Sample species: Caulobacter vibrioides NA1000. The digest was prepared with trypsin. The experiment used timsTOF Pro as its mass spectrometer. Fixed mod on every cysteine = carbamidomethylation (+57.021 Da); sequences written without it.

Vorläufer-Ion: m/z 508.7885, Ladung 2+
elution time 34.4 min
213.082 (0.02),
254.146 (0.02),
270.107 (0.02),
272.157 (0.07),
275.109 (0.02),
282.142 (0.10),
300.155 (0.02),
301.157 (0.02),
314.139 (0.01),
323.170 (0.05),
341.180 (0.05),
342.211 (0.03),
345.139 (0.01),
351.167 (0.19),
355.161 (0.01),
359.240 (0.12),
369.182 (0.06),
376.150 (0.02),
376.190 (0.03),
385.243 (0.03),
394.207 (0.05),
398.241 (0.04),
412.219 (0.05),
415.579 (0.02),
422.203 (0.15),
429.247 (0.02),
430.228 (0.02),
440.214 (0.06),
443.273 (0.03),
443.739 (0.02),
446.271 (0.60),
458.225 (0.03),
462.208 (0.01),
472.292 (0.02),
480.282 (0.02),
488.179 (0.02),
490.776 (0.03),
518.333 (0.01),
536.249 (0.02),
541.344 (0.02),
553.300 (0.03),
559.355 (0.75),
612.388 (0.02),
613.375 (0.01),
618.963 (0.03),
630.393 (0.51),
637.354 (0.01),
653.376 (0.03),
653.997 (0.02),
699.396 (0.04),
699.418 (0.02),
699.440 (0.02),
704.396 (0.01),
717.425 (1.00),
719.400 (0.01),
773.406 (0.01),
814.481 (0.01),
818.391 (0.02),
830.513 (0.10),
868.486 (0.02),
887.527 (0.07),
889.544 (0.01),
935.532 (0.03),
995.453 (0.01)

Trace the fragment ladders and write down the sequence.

The neutral mass calculated from the precursor m/z 508.7885 and charge 2+ is 1015.562 Da.

y series, reading in from the C-terminus, initial value water plus a proton (19.018):
y? 359.240: +340.222 = an unread stretch
y? 446.271: +87.031 = S
y? 559.355: +113.084 = L/I
y? 630.393: +71.038 = A
y? 717.425: +87.032 = S
y? 830.513: +113.088 = L/I
y? 887.527: +57.014 = G
Whole peptide (MH+) minus the last y ion: 129.04 = E

With a proton (1.007) as the starting point, the b ladder from the N-terminus reads:
b? 300.155: +299.148 = maybe L/I + W; order not shown
b? 458.225: +158.070 = maybe A + S, or G + T; order not shown

Partial sequence: EGLSALS[gap 340.222]. Read L as L or I.

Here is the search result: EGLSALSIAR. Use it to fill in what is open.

The gap of 340.222 is IAR, calculated 340.222.
Peptide mass: 1015.566 Da (calculated).

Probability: 0.99
Assignments: 717.425 y7 | 559.355 y5 | 446.271 y4 | 630.393 y6 | 359.240 y3 | 830.513 y8 | 282.142 b3-18 | 272.157 a3 | 887.527 y9 | 440.214 b5-18 | 385.243 int. LSAL | 342.211 y3-17 | 553.300 b6-18 | 458.225 b5 | 541.344 y5-18 | 429.247 y4-17 | 430.228 a5 | 699.418 y7-18 | 300.155 b3 | 612.388 y6-18